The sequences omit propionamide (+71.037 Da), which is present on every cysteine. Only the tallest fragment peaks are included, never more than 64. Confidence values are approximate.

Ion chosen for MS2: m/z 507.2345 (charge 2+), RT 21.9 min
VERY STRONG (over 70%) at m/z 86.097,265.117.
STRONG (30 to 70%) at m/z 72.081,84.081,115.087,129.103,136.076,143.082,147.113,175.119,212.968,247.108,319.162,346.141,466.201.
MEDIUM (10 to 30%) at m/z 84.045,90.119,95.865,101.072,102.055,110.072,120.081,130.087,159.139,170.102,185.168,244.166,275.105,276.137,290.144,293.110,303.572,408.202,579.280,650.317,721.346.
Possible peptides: {"EYAAIM[Oxidation]KGD": 0.99}
Mods: oxidation on M6
Mass error: +0.9 ppm
Matched intensity: 57%
Backbone bonds with an ion: 5 of 8
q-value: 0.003
From protein: FGGY carbohydrate kinase domain-containing protein (FGGY, A0AAA9TQQ4)
Taxon: Bos taurus
Stretches of unproven order: E1-Y2, K7-D9
Fragment annotation:
| m/z | ion |
|---|---|
| 84.045 | Imm-E-H2O |
| 84.081 | Imm-K-NH3 |
| 86.097 | Imm-L/I |
| 102.055 | a1+ |
| 115.087 | int(AA-CO) |
| 136.076 | Imm-Y |
| 143.082 | int(AA) |
| 265.117 | a2+ |
| 275.105 | b2-H2O+ |
| 276.137 | int(M[Oxidation]K) |
| 290.144 | y5++ |
| 293.110 | b2+ |
| 319.162 | y3+ |
| 346.141 | b3-H2O+ |
| 466.201 | y4+ |
| 579.280 | y5+ |
| 650.317 | y6+ |
| 721.346 | y7+ |

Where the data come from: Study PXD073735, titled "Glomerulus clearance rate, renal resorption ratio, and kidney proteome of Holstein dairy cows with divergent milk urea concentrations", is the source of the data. Source organism: Bos taurus. The enzyme used for digestion was trypsin. Source instrument: Q Exactive HF.